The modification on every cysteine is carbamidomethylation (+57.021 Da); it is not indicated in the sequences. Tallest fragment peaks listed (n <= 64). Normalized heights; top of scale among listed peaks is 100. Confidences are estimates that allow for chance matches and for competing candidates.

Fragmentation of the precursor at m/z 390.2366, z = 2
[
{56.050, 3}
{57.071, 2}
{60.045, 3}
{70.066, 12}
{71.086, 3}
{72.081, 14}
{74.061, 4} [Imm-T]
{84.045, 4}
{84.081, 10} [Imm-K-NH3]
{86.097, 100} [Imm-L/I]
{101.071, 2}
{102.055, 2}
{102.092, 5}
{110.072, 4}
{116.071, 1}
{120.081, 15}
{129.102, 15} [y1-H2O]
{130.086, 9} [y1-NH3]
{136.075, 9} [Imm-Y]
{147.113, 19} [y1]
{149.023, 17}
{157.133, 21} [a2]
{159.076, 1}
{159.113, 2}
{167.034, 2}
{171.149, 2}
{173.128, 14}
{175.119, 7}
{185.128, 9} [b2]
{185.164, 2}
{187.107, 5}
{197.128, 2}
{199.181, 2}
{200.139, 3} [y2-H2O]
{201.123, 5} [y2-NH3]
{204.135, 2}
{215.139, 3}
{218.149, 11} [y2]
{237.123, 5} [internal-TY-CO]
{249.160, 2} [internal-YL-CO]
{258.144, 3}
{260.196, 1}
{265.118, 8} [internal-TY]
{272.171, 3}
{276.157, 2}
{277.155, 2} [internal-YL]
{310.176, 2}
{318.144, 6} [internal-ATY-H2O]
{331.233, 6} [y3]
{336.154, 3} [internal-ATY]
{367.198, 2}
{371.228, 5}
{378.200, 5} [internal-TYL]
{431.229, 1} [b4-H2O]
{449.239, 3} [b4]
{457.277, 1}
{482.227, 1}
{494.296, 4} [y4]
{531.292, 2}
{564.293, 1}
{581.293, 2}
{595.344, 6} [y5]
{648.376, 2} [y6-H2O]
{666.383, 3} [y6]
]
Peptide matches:
* LATYLAK 99%
Mods: none; Chemical formula: C37H62N8O10; Precursor error: -0.3 ppm; Bond coverage: 6 of 6; Protein: Keratin, type 1, gene 19d (krt1-19d, Q1LXK0); Location: 84-90

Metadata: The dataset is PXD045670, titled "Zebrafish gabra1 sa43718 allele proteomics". Source species: Danio rerio. Sample conditions: material: whole brain homogenate. Enzyme: trypsin. Instrument of acquisition: Q Exactive.